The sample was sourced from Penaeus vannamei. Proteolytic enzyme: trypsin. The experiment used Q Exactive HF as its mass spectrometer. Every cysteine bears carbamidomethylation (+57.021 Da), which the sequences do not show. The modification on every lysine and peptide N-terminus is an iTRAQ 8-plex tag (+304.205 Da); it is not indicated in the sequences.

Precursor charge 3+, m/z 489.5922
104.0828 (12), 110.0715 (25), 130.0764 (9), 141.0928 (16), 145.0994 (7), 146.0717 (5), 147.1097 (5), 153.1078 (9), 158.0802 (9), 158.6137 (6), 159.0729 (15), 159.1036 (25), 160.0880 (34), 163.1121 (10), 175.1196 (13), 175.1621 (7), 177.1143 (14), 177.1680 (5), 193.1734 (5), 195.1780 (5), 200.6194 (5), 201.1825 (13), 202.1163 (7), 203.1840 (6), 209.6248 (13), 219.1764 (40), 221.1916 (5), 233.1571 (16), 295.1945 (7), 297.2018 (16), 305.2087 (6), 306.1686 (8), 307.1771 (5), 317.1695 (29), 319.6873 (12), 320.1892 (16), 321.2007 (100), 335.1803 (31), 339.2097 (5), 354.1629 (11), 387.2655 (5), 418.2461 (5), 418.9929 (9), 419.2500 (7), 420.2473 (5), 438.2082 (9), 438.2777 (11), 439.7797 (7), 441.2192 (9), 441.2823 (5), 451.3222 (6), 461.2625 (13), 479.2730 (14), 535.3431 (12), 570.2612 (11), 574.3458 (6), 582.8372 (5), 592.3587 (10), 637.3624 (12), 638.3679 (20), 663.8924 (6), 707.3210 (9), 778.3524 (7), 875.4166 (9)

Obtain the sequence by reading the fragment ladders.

In neutral form, the 3+ precursor at m/z 489.5922 has a mass of 1465.755 Da.

From the C-terminus, the y series, with water plus one proton (19.018) as its origin:
y1 175.1196: +156.1018 = R
y3 441.2192: +266.0996 = maybe E + H; order not shown
y4 570.2612: +129.0420 = E
y5 707.3210: +137.0598 = H
y6 778.3524: +71.0314 = A
y7 875.4166: +97.0642 = P
Taking the last y ion from MH+ leaves 591.35 = maybe M + R, or T + W, after taking off the terminal +304.21; order not shown

b ions, from the N-terminus, starting at a proton (1.007):
b2 479.2730: +478.2657 = a mass that would fit S + S, after taking off the terminal +304.21
b3 592.3587: +113.0857 = L/I

So far the sequence reads [478.2657]LPAHE[266.0996]R, with masses in place of the unread parts. Mass does not tell L from I, so L stands for either.

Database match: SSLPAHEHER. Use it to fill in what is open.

[iTRAQ8plex]-SS weighs 478.269, for the gap of 478.2657.
HE weighs 266.102, for the gap of 266.0996.
Total: 1465.758 Da calculated, 1465.755 Da from the precursor.

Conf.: 99%
Ions assigned: [(110.0715, "imm(H)"), (479.2730, "b2"), (461.2625, "b2-H2O"), (175.1196, "y1"), (570.2612, "y4"), (354.1629, "y5(2+)"), (592.3587, "b3"), (441.2192, "y3"), (875.4166, "y7"), (438.2082, "y7(2+)"), (707.3210, "y5"), (778.3524, "y6"), (574.3458, "b3-H2O")]